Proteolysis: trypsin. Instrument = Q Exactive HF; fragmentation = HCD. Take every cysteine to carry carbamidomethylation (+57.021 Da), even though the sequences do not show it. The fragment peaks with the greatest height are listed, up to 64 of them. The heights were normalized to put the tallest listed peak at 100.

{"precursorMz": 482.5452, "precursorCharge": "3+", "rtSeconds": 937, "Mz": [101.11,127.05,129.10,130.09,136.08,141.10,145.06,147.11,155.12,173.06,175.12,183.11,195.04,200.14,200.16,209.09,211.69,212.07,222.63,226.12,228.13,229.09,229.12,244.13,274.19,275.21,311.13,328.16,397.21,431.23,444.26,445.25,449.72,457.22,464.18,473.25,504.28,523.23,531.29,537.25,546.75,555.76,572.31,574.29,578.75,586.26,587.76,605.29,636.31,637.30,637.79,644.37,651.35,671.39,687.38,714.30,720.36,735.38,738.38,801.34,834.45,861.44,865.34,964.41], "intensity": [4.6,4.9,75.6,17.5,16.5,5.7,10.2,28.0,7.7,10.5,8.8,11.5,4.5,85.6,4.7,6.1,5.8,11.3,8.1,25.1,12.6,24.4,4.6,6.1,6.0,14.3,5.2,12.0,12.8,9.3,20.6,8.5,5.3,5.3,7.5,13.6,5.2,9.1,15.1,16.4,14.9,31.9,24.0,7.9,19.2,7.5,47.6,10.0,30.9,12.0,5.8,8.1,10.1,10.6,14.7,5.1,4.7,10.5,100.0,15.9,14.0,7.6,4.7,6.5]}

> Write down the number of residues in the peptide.
Residue count: 12.

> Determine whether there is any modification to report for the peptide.
Yes, it has oxidation on M5.

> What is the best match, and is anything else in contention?
DGVEM(ox)TREDSYK
Confidence: firm
Close rivals: nothing close

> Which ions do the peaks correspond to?
y1 = 147.11, y3 = 397.21, y7^2 = 449.72, y8^2 = 523.23, y9^2 = 587.76, b2 = 173.06, y1-H2O = 129.10, y1-NH3 = 130.09, y9-CH4SO^2 = 555.76, y9-H2O^2 = 578.75, a2 = 145.06, a3 = 244.13, immonium K = 101.11, immonium Y = 136.08
Probably mixed in: ARNDESQLSPATR, charge 3, m/z 482.24; its peaks: y1 = 175.12, y4 = 444.26, y5 = 531.29, b5 = 586.26, y6 = 644.37, b7 = 801.34